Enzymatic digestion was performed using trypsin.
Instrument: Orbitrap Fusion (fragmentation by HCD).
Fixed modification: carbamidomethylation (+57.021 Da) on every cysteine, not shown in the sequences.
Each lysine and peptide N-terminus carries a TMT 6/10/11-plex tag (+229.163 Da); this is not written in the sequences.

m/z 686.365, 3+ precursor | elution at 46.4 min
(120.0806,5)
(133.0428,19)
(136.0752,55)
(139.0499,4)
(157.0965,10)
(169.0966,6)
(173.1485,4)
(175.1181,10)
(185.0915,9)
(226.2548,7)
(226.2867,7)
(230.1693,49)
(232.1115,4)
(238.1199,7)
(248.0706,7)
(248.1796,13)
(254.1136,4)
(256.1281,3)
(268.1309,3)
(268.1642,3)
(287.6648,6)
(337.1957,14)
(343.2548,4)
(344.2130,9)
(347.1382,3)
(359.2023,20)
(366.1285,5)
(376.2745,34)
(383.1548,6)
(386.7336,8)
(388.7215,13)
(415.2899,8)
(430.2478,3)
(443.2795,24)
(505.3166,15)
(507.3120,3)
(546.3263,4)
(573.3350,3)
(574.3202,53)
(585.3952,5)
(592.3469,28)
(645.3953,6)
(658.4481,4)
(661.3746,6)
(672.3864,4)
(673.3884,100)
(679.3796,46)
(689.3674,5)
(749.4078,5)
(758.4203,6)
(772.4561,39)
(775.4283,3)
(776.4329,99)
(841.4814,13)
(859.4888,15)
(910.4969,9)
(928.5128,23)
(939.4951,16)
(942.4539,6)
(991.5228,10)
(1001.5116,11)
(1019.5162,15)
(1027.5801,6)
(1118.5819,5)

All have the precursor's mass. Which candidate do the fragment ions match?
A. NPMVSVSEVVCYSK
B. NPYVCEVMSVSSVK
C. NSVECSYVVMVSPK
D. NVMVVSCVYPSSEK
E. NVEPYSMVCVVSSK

It is D, NVMVVSCVYPSSEK.

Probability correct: 99%
Ion assignments: 673.3884 [b4], 776.4329 [y5], 136.0752 [Imm-Y], 574.3202 [b3], 230.1693 [cleaved tag], 679.3796 [y4], 772.4561 [b5], 376.2745 [y1], 592.3469 [y3], 443.2795 [b2], 133.0428 [Imm-C(cam)], 939.4951 [y6], 505.3166 [y2], 1019.5162 [b7], 859.4888 [b6], 388.7215 [y5^2], 841.4814 [b6-H2O], 1001.5116 [b7-H2O], 991.5228 [a7], 157.0965 [internal-PS-CO], 185.0915 [internal-PS], 344.2130 [b1], 415.2899 [a2], 248.0706 [internal-SC], 645.3953 [a4], 758.4203 [y5-H2O], 661.3746 [y4-H2O], 1118.5819 [b8], 546.3263 [a3], 347.1382 [internal-VSC]